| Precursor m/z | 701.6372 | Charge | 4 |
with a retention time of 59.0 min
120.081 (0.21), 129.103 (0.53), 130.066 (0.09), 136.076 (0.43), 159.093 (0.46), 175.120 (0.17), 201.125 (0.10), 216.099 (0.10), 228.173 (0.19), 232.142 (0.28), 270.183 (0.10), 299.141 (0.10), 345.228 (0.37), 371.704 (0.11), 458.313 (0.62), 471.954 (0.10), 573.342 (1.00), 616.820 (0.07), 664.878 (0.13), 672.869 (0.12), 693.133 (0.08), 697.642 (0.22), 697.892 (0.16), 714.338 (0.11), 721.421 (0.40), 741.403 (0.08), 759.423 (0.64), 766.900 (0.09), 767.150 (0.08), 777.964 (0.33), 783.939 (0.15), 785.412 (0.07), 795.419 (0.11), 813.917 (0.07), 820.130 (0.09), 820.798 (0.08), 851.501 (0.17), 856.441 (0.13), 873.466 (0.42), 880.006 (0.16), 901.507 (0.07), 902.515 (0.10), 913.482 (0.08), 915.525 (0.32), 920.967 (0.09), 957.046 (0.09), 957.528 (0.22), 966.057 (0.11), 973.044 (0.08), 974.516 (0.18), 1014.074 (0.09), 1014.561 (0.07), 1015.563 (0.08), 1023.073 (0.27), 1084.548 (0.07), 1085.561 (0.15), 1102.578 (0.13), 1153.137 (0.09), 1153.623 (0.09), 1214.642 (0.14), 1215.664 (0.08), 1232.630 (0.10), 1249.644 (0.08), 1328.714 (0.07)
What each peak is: 120.081 imm. F; 159.093 imm. W; 175.120 y(1); 216.099 int TN; 228.173 b(2); 232.142 y(2); 345.228 y(3); 371.704 y(6)-NH3(2+); 458.313 y(4); 573.342 y(5); 664.878 b(12)(2+); 672.869 y(12)-H2O(2+); 721.421 b(13)(2+); 759.423 y(6); 777.964 b(14)(2+); 851.501 b(15)(2+); 856.441 y(7)-NH3; 873.466 y(7); 880.006 b(16)(2+); 915.525 b(17)(2+); 957.046 b(18)-H2O(2+); 966.057 b(18)(2+); 974.516 y(8); 1014.074 b(19)-H2O(2+); 1014.561 b(19)-NH3(2+); 1023.073 b(19)(2+); 1102.578 y(10); 1215.664 b(11); 1249.644 y(11)
Call: VKLEGSKC(+57.02)KGQLLIFGATNWDLIGR - 0.98
Chemical formula: C126H207N35O35S; Precursor mass error: -0.6 ppm; Taxon: Homo sapiens; Measured neutral mass: 2802.520 Da; Order not shown by the fragments: V1-K2, L3-Q11

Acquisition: The sample derives from Homo sapiens. Peptides were generated by digestion with trypsin. Precursors were fragmented using HCD; instrument: Orbitrap Eclipse.